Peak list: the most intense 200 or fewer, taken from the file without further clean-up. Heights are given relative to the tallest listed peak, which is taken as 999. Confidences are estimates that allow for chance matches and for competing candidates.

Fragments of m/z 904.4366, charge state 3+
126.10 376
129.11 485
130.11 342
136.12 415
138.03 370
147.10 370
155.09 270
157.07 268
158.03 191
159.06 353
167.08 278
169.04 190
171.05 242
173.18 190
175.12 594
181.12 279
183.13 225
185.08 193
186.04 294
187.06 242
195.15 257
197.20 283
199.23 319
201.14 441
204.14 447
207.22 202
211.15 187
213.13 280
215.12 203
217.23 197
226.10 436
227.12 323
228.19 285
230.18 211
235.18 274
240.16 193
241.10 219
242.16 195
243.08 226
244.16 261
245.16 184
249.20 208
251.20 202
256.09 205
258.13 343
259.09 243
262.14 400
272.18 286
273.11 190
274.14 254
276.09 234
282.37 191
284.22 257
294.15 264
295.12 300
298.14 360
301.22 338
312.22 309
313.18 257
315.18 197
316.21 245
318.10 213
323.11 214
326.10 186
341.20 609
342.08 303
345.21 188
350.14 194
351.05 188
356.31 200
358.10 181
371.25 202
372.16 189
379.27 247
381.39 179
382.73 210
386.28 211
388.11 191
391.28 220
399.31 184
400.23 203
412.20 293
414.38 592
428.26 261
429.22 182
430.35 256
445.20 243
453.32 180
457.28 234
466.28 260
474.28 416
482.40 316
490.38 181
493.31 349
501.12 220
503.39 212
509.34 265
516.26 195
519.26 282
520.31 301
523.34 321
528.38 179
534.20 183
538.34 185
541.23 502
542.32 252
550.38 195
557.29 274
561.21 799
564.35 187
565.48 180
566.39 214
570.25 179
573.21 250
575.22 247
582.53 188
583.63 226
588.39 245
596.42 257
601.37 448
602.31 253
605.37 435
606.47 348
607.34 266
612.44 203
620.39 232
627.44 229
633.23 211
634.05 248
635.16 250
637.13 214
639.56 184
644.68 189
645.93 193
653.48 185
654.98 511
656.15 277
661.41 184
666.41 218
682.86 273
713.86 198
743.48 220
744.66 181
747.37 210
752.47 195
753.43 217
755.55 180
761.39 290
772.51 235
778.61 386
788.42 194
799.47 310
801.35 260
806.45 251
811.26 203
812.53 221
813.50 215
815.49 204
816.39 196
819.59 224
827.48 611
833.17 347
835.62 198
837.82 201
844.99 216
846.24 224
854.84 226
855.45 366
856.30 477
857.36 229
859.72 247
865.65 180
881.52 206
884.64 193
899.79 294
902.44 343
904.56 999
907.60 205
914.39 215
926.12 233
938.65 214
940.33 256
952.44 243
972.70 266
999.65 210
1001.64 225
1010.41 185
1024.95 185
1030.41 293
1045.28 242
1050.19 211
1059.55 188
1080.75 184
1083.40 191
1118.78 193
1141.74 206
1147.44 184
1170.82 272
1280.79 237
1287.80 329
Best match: RPLPHPEPLTAVFQQS[Phospho]GSQSPDSR (90%)
Mods: phosphorylation on S16 | Elemental formula: C114H180N35O40P | Mass error: +0.6 ppm | Explained intensity: 11% | Protein match: TBC1 domain family member 8 (Tbc1d8, Q9Z1A9) | Neutral mass: 2710.288 Da
Peak assignments: 561.21 y5+, 827.48 b7+, 175.12 y1+, 414.38 b7++, 654.98 b12++, 129.11 a1+, 601.37 b5+, 226.10 a2+, 474.28 y4+, 262.14 y2+, 1030.41 y10-H3PO4+, 157.07 y1-H2O+, 837.82 y15++

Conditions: Sample species: Mus musculus. Data were collected on Orbitrap Fusion Lumos. MS2 resolution: low (0.5 m/z tolerance).